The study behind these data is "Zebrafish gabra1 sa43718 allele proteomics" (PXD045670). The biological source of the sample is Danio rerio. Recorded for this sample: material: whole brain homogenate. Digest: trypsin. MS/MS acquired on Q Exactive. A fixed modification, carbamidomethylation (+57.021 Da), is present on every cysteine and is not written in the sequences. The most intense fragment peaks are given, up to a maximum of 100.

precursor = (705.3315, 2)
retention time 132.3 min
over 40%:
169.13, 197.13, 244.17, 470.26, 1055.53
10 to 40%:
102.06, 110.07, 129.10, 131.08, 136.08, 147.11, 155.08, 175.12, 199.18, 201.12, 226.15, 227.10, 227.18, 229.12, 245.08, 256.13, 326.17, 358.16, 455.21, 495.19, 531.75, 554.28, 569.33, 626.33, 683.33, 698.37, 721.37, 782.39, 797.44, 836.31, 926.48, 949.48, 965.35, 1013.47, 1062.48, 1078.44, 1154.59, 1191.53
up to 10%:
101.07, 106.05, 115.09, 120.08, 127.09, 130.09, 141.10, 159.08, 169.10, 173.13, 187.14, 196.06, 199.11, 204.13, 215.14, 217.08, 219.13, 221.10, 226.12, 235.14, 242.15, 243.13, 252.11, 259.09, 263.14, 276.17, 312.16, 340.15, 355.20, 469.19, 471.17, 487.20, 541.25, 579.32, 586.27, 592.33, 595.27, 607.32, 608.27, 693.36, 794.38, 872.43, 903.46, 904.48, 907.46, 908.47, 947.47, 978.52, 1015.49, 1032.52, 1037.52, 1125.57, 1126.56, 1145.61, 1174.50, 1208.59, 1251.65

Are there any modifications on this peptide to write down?
No, there is none to report.

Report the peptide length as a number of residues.
The peptide has 12 residues.

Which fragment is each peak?
y_1 = 106.05, y_2 = 219.13, b_2 = 227.18, b_4 = 470.26, b_5 = 607.32, b_6 = 721.37, b_8 = 947.47, b_9 = 1062.48, b_9(2+) = 531.75, b_10 = 1191.53, y_2-H2O = 201.12, b_10-NH3 = 1174.50, a_2 = 199.18, a_5 = 579.32, immonium Q = 101.07, immonium E = 102.06, immonium H = 110.07

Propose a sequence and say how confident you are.
LLDQHNPEDELS
Match probability: 99%